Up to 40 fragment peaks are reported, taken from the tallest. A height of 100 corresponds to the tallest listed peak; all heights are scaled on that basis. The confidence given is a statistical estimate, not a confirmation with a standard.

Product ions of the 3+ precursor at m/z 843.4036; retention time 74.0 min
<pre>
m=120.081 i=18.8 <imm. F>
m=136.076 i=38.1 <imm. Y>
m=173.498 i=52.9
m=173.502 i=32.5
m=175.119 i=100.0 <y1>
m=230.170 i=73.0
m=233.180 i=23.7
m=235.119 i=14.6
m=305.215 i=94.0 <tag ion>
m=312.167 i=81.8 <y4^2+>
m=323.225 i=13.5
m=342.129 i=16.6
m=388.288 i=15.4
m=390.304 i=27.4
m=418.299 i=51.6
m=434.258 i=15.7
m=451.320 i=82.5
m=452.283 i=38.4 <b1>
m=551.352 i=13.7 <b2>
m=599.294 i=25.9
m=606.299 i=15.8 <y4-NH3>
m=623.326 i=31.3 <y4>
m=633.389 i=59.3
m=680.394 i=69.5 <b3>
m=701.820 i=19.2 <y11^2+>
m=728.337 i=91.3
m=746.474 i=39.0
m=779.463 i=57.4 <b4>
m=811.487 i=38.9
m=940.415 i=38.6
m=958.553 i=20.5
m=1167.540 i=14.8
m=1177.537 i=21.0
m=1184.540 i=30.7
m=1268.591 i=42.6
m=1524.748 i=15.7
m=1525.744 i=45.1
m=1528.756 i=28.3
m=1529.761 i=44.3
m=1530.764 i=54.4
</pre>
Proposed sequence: (+304.21)-FVEVMSEYNATQSDYRER
Confidence in the match: 0.90
Lower-ranked matches: none
Calculated monoisotopic mass: 2527.1974 Da; Precursor error: -3.3 ppm; Bond coverage: 7 of 17; Protein: Syntaxin-1A (Stx1a, P32851); Position in protein: 127-144; Stretches of unproven order: M5-E7, Y8-D14, Y15-E17

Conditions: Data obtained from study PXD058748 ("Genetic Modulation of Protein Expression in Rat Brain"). Material from Rattus norvegicus was analysed. Recorded for this sample: material: whole brain. The sample was digested using trypsin. Run on Orbitrap Fusion, fragmented with HCD.